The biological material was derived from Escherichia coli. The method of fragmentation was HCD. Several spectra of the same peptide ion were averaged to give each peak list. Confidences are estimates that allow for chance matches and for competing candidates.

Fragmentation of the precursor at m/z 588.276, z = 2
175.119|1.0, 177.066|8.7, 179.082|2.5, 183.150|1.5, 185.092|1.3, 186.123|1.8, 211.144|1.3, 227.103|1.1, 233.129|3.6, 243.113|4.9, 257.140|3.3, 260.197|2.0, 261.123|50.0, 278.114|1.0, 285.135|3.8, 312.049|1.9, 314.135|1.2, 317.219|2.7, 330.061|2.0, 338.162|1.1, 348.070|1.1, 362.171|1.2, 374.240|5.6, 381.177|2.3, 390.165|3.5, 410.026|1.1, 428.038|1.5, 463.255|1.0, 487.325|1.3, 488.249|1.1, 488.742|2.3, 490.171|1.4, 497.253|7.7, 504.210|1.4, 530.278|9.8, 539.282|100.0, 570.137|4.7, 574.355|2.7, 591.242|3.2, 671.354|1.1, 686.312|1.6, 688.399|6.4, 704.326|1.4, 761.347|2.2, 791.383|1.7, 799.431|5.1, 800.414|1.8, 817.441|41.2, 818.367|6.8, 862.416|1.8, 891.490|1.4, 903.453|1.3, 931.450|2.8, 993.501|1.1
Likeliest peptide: SPEAYQNNPR
Assignment confidence: 0.90
Modifications: none; Theoretical neutral mass: 1174.5367 Da; Protein's organism: Escherichia coli; Residues the ladder does not order: S1-P2, Y5-P9
Assignments: {"175.119": "y1", "185.092": "b2", "314.135": "b3", "791.383": "y6", "862.416": "y7"}